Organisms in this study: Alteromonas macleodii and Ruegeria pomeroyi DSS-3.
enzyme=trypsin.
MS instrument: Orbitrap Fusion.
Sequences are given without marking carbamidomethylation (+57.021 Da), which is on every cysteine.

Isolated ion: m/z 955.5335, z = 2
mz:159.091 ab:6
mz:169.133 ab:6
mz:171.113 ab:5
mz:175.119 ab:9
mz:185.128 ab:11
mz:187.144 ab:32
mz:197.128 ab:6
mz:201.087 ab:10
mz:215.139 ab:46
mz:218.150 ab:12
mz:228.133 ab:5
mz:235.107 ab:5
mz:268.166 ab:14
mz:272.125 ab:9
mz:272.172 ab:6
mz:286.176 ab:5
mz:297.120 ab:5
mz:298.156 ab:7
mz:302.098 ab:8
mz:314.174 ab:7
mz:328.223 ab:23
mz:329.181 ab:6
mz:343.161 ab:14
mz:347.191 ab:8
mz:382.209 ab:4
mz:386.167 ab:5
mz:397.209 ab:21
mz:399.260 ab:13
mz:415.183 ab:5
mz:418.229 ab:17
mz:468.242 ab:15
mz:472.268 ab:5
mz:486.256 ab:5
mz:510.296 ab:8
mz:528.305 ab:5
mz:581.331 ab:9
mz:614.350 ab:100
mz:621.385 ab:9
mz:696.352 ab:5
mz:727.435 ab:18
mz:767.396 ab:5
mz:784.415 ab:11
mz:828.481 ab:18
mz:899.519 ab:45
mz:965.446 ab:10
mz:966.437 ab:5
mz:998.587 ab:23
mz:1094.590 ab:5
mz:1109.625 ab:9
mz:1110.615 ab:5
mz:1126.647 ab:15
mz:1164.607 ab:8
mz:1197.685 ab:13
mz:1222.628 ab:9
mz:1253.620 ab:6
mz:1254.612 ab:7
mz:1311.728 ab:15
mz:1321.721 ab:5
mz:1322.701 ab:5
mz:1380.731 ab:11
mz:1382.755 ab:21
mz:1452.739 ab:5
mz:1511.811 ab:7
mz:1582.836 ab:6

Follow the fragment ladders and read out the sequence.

Precursor: m/z 955.5335; charge: 2+; neutral mass: 1909.052 Da.

Take water plus a proton (19.018) as the start and read the y series from the C-terminus:
y2 218.150: +199.132 = possibly A + K (order not shown)
y3 347.191: +129.041 = E
y4 418.229: +71.038 = A
y6 614.350: +196.121 = possibly P + V (order not shown)
y7 727.435: +113.085 = L/I
y8 828.481: +101.046 = T
y9 899.519: +71.038 = A
y10 998.587: +99.068 = V
y11 1126.647: +128.060 = Q
y12 1197.685: +71.038 = A
y13 1311.728: +114.043 = N
y14 1382.755: +71.027 = A
y15 1511.811: +129.056 = E
y16 1582.836: +71.025 = A
Mass difference, last y ion to MH+: 327.22 = a gap that this step does not resolve

b ladder, read from the N-terminal end, beginning with a proton (1.007):
b2 215.139: +214.132 = possibly L/I + T (order not shown)
b3 328.223: +113.084 = L/I
b4 399.260: +71.037 = A
b5 528.305: +129.045 = E
b(n) 784.415: +256.110 = a gap consistent with Q + Q

Putting the steps together: <gap 214.132>LAEANAQVATL<gap 196.121>AE<gap 199.132>. This is not a full sequence. L is written for L/I.

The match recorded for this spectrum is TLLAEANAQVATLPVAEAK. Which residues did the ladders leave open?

TL weighs 214.132, for the gap of 214.132.
PV weighs 196.121, for the gap of 196.121.
AK weighs 199.132, for the gap of 199.132.
Peptide mass: 1909.052 Da (calculated).

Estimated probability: 99%
Ions assigned:
- 218.15: y2
- 347.19: y3
- 418.23: y4
- 614.35: y6
- 727.44: y7
- 828.48: y8
- 899.52: y9
- 998.59: y10
- 1126.65: y11
- 1197.69: y12
- 1311.73: y13
- 1382.76: y14
- 1511.81: y15
- 1582.84: y16
- 215.14: b2
- 328.22: b3
- 399.26: b4
- 528.31: b5
- 784.42: b8
- 329.18: y3-H2O
- 1109.63: y11-NH3
- 197.13: b2-H2O
- 510.30: b5-H2O
- 581.33: b6-H2O
- 696.35: b7-NH3
- 767.40: b8-NH3
- 187.14: a2
- 171.11: internal VA
- 185.13: internal LA
- 201.09: internal AE
- 268.17: internal PVA
- 272.13: internal AEA
- 286.18: internal ATL
- 386.17: internal AEAN
- 397.21: internal PVAE
- 468.24: internal PVAEA
Probably mixed in: LNDIMVENGGMIPLVHR, 2+, precursor 954.49. Ions: y1 175.12, b2 228.13, b3 343.16, y5 621.39, y11 1222.63, y13 1452.74